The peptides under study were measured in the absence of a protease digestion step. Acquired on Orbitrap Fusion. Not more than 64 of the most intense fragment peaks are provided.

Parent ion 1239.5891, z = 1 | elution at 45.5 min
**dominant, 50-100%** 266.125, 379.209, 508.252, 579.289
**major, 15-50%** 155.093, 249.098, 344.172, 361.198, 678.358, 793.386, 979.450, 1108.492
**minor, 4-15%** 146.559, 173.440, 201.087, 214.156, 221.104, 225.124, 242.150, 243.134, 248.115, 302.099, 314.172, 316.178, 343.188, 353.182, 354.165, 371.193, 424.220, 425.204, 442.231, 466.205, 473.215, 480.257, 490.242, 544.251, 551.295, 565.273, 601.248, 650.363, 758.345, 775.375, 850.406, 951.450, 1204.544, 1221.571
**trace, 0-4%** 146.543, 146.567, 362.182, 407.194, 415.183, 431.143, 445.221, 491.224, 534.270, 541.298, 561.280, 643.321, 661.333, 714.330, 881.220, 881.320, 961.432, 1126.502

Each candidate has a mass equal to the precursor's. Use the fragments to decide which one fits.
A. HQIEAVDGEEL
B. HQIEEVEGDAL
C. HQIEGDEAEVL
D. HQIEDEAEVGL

Select A (HQIEAVDGEEL). Matching the b and y ions to the spectrum gives 9 for A, 4 for B, 5 for C and 4 for D.

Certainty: almost certain, 99%
Labelled peaks: b2 266.125, b3 379.209, b4 508.252, b5 579.289, b6 678.358, b7 793.386, b8 850.406, b9 979.450, b10 1108.492, y2-H2O 243.134, y7-H2O 714.330, b5-H2O 561.280, b6-NH3 661.333, b7-H2O 775.375, b9-H2O 961.432, a4 480.257, a5 551.295, a6 650.363, a9 951.450, p-H2O 1221.571, internal EA 201.087, internal QI-CO 214.156, internal QI 242.150, internal DGE 302.099, internal IEA 314.172, internal QIE-H2O 353.182, internal QIE 371.193, internal EAVD 415.183, internal DGEE 431.143, internal QIEA 442.231